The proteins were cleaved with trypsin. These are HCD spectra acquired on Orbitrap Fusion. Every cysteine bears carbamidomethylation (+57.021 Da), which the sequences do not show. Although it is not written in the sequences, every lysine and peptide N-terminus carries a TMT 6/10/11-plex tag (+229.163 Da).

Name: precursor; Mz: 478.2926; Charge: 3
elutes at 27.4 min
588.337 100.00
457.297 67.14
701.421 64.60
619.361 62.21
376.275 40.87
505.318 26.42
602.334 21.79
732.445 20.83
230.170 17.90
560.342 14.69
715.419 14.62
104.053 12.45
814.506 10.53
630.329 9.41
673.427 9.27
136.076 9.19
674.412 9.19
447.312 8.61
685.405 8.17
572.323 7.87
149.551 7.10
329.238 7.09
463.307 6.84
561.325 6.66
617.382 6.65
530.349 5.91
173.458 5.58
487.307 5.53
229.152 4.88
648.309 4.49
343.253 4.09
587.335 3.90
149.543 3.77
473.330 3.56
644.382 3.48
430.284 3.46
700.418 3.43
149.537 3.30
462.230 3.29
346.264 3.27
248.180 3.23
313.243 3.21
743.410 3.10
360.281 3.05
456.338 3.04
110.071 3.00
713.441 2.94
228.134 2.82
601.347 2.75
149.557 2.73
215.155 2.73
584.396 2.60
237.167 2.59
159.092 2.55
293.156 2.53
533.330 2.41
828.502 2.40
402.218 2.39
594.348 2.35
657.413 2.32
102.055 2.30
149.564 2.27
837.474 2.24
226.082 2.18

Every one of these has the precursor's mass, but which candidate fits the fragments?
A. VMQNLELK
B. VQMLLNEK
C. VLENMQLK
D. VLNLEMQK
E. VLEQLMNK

B

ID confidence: confident, 99%
Assignments:
| m/z | ion |
|---|---|
| 588.337 | b3+ |
| 457.297 | b2+ |
| 701.421 | b4+ |
| 619.361 | y3+ |
| 376.275 | y1+ |
| 505.318 | y2+ |
| 602.334 | y3-NH3+ |
| 732.445 | y4+ |
| 230.170 | intact tag |
| 560.342 | a3+ |
| 715.419 | y4-NH3+ |
| 104.053 | imm(M) |
| 814.506 | b5+ |
| 673.427 | a4+ |
| 329.238 | b1+ |
| 487.307 | y2-H2O+ |
| 228.134 | int LN |
| 601.347 | y3-H2O+ |
| 828.502 | y5-NH3+ |
| 102.055 | imm(E) |